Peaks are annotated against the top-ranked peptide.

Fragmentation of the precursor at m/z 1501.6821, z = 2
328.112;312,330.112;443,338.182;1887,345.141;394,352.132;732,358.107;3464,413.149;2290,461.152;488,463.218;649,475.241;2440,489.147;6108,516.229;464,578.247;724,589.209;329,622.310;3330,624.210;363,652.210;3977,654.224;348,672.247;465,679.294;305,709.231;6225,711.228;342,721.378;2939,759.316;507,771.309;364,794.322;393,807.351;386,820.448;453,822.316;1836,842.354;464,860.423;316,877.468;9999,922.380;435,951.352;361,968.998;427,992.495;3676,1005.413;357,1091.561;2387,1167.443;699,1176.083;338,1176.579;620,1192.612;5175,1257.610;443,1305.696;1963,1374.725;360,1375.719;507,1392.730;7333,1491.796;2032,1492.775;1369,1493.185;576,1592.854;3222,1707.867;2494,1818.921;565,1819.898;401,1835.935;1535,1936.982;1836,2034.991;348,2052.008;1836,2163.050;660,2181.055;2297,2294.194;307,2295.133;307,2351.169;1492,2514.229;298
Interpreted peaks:
  330.112 a3
  338.182 y2
  345.141 int DTQ
  352.132 int MYG
  358.107 b3
  461.152 a4
  463.218 int YGIE
  475.241 y3
  489.147 b4
  622.310 y4
  652.210 b5
  709.231 b6
  721.378 y5
  794.322 a7
  820.448 y6
  822.316 b7
  877.468 y7
  951.352 b8
  968.998 y17^2
  992.495 y8
  1091.561 y9
  1167.443 b10
  1176.083 y21^2
  1176.579 y21^2 isotope
  1192.612 y10
  1257.610 y22^2
  1305.696 y11
  1374.725 y12-H2O
  1375.719 y12-H2O isotope
  1392.730 y12
  1491.796 y13
  1592.854 y14
  1707.867 y15
  1818.921 y16-NH3
  1835.935 y16
  1936.982 y17
  2034.991 y18-NH3
  2052.008 y18
  2163.050 y19-H2O
  2181.055 y19
  2351.169 y21
  2514.229 y22
Proposed peptide: C[+39.9949]DVMYGIEDTQDTVSLTVDGVVFHYR
Reliability: favoured

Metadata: This sample is of Homo sapiens origin. Conditions of this sample: material: aortic valve leaflet; extract: 4 M guanidine hydrochloride extract (core matrisome), deglycosylated. For digestion, trypsin was used. Acquisition details: instrument Q Exactive HF, fragmentation HCD.